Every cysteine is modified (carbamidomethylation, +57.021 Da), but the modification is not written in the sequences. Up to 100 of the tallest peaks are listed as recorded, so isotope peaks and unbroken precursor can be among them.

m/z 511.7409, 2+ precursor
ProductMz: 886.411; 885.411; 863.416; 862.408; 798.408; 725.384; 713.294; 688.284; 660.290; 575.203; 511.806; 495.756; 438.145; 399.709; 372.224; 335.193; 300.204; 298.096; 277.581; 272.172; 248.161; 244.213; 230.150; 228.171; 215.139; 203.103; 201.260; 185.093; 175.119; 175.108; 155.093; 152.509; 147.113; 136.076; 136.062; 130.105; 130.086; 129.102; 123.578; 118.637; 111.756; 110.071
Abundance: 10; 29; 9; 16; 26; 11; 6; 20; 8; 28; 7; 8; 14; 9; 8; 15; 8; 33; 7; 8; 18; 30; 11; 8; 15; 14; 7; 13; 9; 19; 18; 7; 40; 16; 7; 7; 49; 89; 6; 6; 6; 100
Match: HCYNLSTK, 0.99
Formula: C43H67N13O14S | Calculated mass: 1021.4651 Da | Share of listed intensity explained: 64% | Cleavages seen: 6 of 7 | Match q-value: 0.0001 | Protein match: Eukaryotic translation initiation factor eIF-5 (EHI_129770, C4M5Q8) | Precursor neutral mass: 1021.467 Da | Stretches of unproven order: Y3-N4
Annotated peaks: 110.07 imm(H), 129.10 y1-18, 130.09 y1-17, 130.11 y1-18+i, 136.08 imm(Y), 147.11 y1, 230.15 y2-18, 248.16 y2, 298.10 b2, 335.19 y3, 438.15 int CYN, 575.20 b4, 660.29 a5, 688.28 b5, 725.38 y6, 885.41 y7, 886.41 y7+i

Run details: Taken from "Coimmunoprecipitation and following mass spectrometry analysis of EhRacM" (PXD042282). The biological material was derived from Entamoeba histolytica HM-1:IMSS. Sample conditions: strain: HM-1:IMSS; material: trophozoites; genotype: HA-EhRacM overexpression; treatment: DSP crosslinking; medium: BIS medium; extract: anti-HA co-immunoprecipitation eluate. The sample was digested using trypsin. The instrument used was Orbitrap Fusion Lumos.